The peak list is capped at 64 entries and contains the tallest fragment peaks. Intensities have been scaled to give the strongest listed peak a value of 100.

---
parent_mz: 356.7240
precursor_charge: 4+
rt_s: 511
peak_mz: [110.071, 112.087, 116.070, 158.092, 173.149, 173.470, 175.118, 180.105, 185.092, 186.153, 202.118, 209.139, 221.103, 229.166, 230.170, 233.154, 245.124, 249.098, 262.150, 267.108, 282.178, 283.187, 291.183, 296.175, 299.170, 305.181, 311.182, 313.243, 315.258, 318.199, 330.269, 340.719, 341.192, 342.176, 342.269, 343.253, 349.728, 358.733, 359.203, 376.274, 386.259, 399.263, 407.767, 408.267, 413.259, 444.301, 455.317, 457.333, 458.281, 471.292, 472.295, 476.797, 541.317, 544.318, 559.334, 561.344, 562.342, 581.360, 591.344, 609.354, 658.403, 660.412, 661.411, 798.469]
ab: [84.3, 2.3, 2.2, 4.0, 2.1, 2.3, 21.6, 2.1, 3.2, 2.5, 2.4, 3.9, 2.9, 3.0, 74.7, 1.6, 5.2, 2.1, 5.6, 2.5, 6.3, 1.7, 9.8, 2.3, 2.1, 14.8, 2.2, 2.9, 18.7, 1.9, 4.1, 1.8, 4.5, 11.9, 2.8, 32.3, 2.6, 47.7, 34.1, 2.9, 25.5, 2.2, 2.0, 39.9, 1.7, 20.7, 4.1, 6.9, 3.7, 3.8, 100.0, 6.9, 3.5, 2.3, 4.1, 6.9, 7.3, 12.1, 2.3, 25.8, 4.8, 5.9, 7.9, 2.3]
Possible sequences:
  [TMT6plex]-IEHVK[TMT6plex]PSR (very high, 99%)
Chemical formula: C58[13C]8H112N16[15N]2O16
Calculated monoisotopic mass: 1422.8713 Da
Intensity explained: 81%
Bonds covered: 7 of 7
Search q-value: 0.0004
Neutral mass: 1422.867 Da
Order not shown by the fragments: none
Explained peaks: 110.071 imm. H, 112.087 imm. R-17, 158.092 y1-17, 175.118 y1, 180.105 y3(2+), 185.092 int(PS), 230.170 whole tag, 245.124 y2-17, 249.098 int(EH-18), 262.150 y2, 267.108 int(EH), 296.175 b3-18(2+), 305.181 b3(2+), 315.258 a1, 318.199 y6(3+), 341.192 y3-18, 342.176 y3-17, 343.253 b1, 349.728 y4-18(2+), 358.733 y4(2+), 359.203 y3, 399.263 y5-18(2+), 408.267 y5(2+), 444.301 a2, 455.317 int(K[TMT6plex]P), 457.333 int(VK[TMT6plex]), 472.295 b2, 476.797 y6(2+), 541.317 y7(2+), 581.360 a3, 591.344 b3-18, 609.354 b3

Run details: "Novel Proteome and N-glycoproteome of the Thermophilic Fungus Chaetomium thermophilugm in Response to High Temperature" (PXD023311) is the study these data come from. Material from Thermochaetoides thermophila was analysed. The sample: strain: CGMCC 3.17990; material: mycelium; medium: CCM medium; time: 3 days growth; temperature: 30, 50 and 55 °C mixed in one TMT set; fraction: 2. Proteolytic enzyme: trypsin. Acquisition: HCD on Q Exactive Plus.